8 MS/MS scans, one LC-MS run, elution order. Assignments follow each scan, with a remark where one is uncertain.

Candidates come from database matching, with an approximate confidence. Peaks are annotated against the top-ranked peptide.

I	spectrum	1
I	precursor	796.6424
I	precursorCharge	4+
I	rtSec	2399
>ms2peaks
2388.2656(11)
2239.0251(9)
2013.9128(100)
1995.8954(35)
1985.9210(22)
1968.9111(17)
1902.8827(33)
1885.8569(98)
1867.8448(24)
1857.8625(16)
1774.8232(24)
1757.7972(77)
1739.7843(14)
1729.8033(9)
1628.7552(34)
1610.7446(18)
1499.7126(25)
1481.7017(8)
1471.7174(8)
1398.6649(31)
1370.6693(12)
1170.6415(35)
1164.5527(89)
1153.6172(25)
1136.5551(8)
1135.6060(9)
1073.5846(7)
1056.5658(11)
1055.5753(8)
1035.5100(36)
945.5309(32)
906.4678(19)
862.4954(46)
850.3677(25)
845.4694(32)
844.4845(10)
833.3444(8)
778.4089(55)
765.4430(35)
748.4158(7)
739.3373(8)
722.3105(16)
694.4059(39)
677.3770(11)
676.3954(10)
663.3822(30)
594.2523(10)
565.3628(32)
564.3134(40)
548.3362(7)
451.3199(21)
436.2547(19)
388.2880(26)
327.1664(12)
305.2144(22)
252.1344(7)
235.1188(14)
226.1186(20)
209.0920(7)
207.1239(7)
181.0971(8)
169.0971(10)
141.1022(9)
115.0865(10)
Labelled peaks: nothing assigned
Proposed sequence: not identified
Precursor neutral mass: 3182.540 Da

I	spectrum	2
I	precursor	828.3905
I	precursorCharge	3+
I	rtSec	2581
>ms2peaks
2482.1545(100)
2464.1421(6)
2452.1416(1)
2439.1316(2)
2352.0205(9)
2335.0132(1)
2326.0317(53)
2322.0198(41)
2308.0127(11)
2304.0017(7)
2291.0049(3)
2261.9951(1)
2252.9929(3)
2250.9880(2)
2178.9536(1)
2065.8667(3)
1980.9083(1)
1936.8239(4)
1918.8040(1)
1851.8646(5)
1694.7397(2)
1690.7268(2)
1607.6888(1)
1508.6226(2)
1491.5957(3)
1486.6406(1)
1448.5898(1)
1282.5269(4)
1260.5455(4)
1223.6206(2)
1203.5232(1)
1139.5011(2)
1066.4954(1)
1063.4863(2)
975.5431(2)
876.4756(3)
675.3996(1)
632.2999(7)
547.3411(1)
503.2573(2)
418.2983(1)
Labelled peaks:
503.2573 → y(5)
632.2999 → y(6) +E
1203.5232 → y(13)
1260.5455 → y(14) +G
1508.6226 → y(16) +PE(na)
1607.6888 → y(17) +V
1936.8239 → y(20) +QSN
2065.8667 → y(21) +E
418.2983 → b(1) +(tmtpro)-L
547.3411 → b(2) +E
675.3996 → b(3) +Q
876.4756 → b(5) +SN
975.5431 → b(6) +V
1223.6206 → b(8) +PE(na)
1851.8646 → b(16)
1980.9083 → b(17) +E
1491.5957 → y(16)-NH3
1918.8040 → y(20)-H2O
Proposed sequence: (tmtpro)-LEQSNVPEGPGSGTGDESSGPR, carrying a sodium ion in place of a proton (+21.982 Da) at an undetermined site
Match confidence: about even, 40%
Alternatives: other (about even, 60%)
Precursor neutral mass: 2482.150 Da

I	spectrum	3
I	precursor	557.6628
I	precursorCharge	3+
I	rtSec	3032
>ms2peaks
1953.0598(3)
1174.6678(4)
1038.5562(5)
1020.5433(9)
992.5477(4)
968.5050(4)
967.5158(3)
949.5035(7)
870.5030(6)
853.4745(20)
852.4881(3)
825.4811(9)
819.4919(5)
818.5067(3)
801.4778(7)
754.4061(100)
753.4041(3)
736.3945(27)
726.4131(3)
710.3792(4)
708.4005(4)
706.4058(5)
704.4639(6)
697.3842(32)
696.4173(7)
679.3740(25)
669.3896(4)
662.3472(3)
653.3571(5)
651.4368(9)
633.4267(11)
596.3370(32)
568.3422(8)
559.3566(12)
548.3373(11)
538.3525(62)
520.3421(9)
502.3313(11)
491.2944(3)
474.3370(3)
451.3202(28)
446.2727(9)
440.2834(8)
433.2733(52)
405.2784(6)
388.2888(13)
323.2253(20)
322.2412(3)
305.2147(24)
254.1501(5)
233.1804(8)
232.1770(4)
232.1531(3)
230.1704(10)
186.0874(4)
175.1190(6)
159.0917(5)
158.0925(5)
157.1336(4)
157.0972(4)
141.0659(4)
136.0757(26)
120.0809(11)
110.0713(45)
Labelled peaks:
451.3202 → y(1) +K(tmtpro)
520.3421 → y(2) +S(-h2o)
633.4267 → y(3) +I
704.4639 → y(4) +A
818.5067 → y(5) +N
433.2733 → b(1) +(tmtpro)-Q
596.3370 → b(2) +Y
697.3842 → b(3) +T
754.4061 → b(4) +G
853.4745 → b(5) +V
967.5158 → b(6) +N
1038.5562 → b(7) +A
502.3313 → y(2)-H2O
801.4778 → y(5)-NH3
679.3740 → b(3)-H2O
736.3945 → b(4)-H2O
949.5035 → b(6)-H2O
1020.5433 → b(7)-H2O
405.2784 → a(1)
568.3422 → a(2)
669.3896 → a(3)
726.4131 → a(4)
825.4811 → a(5)
157.0972 → int(GV)
158.0925 → int(NA-CO)
186.0874 → int(NA)
254.1501 → int(AIS(-h2o))
136.0757 → Y immonium
305.2147 → intact tag
Proposed sequence: (tmtpro)-QYTGVNAIS(-h2o)K(tmtpro)
Match confidence: about even, 45%
Alternatives: other (about even, 55%)
Precursor neutral mass: 1669.967 Da

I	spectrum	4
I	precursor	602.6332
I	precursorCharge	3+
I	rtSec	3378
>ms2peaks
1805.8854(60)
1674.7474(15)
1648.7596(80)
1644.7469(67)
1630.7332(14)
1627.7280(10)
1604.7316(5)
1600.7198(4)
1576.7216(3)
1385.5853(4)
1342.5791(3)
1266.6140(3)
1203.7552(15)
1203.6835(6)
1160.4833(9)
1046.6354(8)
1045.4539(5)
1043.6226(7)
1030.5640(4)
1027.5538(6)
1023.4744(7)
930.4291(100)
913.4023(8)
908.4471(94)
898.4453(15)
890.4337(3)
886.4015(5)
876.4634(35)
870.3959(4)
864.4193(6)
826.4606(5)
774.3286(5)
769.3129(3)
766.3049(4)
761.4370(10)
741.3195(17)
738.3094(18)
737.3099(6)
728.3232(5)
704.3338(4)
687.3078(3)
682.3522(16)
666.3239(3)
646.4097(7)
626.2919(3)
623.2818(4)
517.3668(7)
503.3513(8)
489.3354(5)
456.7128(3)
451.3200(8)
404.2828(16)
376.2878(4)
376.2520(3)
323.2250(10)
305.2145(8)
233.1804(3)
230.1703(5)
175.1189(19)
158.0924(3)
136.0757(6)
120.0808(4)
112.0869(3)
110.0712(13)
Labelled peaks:
175.1189 → y(1) +R
682.3522 → y(6)
930.4291 → y(8) +PE(na)
1045.4539 → y(9) +D
1160.4833 → y(10) +D
404.2828 → b(1) +(tmtpro)-V
517.3668 → b(2) +L
646.4097 → b(3) +E
761.4370 → b(4) +D
876.4634 → b(5) +D
1266.6140 → b(9)
158.0924 → y(1)-NH3
913.4023 → y(8)-NH3
456.7128 → y(8)-H2O++
1385.5853 → y(12)-NH3
376.2878 → a(1)
1805.8854 → p
112.0869 → R-NH3 immonium
136.0757 → Y immonium
305.2145 → intact tag
Proposed sequence: (tmtpro)-VLEDDPEAAYTTR with a sodium ion in place of a proton (+21.982 Da); the site is not settled
Match confidence: highly likely, 90%
Precursor neutral mass: 1804.878 Da

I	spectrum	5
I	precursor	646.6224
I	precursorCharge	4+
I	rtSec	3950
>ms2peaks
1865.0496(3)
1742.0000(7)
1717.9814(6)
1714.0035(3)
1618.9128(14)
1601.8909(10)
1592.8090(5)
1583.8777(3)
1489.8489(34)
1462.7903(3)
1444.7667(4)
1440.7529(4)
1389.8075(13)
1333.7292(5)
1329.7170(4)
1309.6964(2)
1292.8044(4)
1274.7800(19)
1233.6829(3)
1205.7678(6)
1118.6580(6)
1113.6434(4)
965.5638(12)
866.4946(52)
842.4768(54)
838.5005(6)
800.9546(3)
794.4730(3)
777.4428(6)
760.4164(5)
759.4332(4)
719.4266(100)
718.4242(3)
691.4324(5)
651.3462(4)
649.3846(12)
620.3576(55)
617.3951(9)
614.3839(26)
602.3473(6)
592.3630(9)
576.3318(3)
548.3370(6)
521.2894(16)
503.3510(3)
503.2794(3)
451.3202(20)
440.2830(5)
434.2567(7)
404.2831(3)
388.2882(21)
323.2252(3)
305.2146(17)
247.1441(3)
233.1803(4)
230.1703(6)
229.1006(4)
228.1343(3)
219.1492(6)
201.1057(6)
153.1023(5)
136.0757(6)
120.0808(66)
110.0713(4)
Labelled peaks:
451.3202 → y(1) +K(tmtpro)
614.3839 → y(2) +Y
842.4768 → y(4) +PM
1274.7800 → y(5) +K(tmtpro)
1389.8075 → y(6) +D
1618.9128 → y(8) +QT
1717.9814 → y(9) +V
1865.0496 → y(10) +F
434.2567 → b(1) +(tmtpro)-E
521.2894 → b(2) +S
620.3576 → b(3) +V
719.4266 → b(4) +V
866.4946 → b(5) +F
965.5638 → b(6) +V
1309.6964 → b(9) +QTD
1742.0000 → b(10) +K(tmtpro)
1601.8909 → y(8)-NH3
800.9546 → y(8)-H2O++
503.2794 → b(2)-H2O
602.3473 → b(3)-H2O
592.3630 → a(3)
691.4324 → a(4)
838.5005 → a(5)
1714.0035 → a(10)
201.1057 → int(PM-CO)
219.1492 → int(VF-CO)
228.1343 → int(VQ)
229.1006 → int(PM)
247.1441 → int(VF)
548.3370 → int(DK(tmtpro))
649.3846 → int(TDK(tmtpro))
777.4428 → int(QTDK(tmtpro))
120.0808 → F immonium
136.0757 → Y immonium
305.2146 → intact tag
Proposed sequence: (tmtpro)-ESVVFVQTDK(tmtpro)PMYK(tmtpro)
Match confidence: almost certain, 99%
Formula: C100[13C]21H194N20[15N]6O32S
Theoretical neutral mass: 2582.4600 Da
Share of listed intensity explained: 78%
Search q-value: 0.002
Precursor neutral mass: 2582.460 Da

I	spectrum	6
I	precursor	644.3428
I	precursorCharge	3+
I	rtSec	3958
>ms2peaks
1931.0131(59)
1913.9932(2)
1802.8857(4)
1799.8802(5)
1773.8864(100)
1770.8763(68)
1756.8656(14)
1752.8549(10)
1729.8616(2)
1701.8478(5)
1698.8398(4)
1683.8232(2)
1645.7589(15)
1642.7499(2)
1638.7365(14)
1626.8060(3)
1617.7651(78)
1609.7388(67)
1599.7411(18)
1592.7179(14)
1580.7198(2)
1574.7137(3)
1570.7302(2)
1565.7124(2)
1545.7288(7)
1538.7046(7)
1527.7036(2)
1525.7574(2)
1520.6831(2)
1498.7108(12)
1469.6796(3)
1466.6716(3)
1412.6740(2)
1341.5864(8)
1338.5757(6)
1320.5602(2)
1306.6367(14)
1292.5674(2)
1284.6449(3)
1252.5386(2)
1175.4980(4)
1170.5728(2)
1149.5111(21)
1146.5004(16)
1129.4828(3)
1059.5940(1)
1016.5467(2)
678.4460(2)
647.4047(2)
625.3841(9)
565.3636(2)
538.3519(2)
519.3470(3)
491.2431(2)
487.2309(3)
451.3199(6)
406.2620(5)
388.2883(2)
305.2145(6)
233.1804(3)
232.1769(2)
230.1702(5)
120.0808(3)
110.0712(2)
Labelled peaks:
451.3199 → y(1) +K(tmtpro)
538.3519 → y(2) +S
625.3841 → y(3) +S
1170.5728 → y(7)
1412.6740 → y(9) +QN
1525.7574 → y(10) +I
406.2620 → b(1) +(tmtpro)-T
519.3470 → b(2) +I
647.4047 → b(3) +Q
1306.6367 → b(8)
1931.0131 → p
120.0808 → F immonium
305.2145 → intact tag
Proposed sequence: (tmtpro)-TIQNNFFDSSK(tmtpro), carrying a sodium ion in place of a proton (+21.982 Da) at an undetermined site
Match confidence: about even, 40%
Alternatives: other (about even, 60%)
Precursor neutral mass: 1930.007 Da

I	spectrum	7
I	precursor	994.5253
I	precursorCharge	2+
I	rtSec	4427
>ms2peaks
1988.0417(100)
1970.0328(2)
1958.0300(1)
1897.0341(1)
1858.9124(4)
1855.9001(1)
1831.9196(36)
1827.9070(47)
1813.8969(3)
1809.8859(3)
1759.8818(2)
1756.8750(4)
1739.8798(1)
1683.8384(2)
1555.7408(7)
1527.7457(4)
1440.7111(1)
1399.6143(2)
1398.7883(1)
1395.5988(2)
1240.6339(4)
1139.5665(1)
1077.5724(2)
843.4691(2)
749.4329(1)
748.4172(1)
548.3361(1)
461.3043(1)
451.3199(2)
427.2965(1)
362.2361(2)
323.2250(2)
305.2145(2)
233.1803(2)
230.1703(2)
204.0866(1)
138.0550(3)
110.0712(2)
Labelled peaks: nothing assigned
Proposed sequence: not identified
Precursor neutral mass: 1987.036 Da

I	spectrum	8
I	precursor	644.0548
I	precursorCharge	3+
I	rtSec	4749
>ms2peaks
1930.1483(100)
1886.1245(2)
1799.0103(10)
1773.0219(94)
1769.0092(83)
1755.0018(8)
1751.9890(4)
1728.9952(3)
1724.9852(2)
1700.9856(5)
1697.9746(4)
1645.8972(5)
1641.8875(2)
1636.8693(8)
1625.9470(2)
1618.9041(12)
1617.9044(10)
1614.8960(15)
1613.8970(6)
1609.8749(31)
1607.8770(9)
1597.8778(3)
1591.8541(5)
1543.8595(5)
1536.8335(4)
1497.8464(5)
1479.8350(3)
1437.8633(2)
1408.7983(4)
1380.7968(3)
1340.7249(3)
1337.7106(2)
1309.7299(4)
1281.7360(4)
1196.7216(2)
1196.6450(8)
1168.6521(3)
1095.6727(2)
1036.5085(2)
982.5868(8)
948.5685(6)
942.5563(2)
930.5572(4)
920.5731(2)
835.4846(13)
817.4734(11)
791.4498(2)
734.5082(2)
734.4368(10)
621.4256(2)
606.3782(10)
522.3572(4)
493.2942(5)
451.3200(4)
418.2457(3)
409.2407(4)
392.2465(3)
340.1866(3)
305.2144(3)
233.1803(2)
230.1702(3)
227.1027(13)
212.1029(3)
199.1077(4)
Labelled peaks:
451.3200 → y(1) +K(tmtpro)
522.3572 → y(2) +A
621.4256 → y(3) +V
734.5082 → y(4) +I
982.5868 → y(6) +PE(na)
1095.6727 → y(7) +L
1196.7216 → y(8) +T
1437.8633 → y(10) +LQ
392.2465 → b(1) +(tmtpro)-S
493.2942 → b(2) +T
606.3782 → b(3) +L
734.4368 → b(4) +Q
835.4846 → b(5) +T
948.5685 → b(6) +L
1196.6450 → b(8) +PE(na)
1309.7299 → b(9) +I
1408.7983 → b(10) +V
1479.8350 → b(11) +A
817.4734 → b(5)-H2O
930.5572 → b(6)-H2O
920.5731 → a(6)
1168.6521 → a(8)
1281.7360 → a(9)
1380.7968 → a(10)
1930.1483 → p
305.2144 → intact tag
Proposed sequence: (tmtpro)-STLQTLPEIVAK(tmtpro) with a sodium ion in place of a proton (+21.982 Da); the site is not settled
Match confidence: highly likely, 90%
Protein's organism: Rattus norvegicus
Precursor neutral mass: 1929.143 Da

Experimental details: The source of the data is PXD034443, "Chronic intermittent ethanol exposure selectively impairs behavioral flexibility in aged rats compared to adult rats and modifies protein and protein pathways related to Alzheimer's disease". Derived from Rattus norvegicus. Sample details: material: hippocampus; time: aged (70 weeks old at start); tmt mix: ethanol gavage and water gavage rats; fraction: 9. The enzyme used for digestion was trypsin. The measurements were made on Q Exactive HF.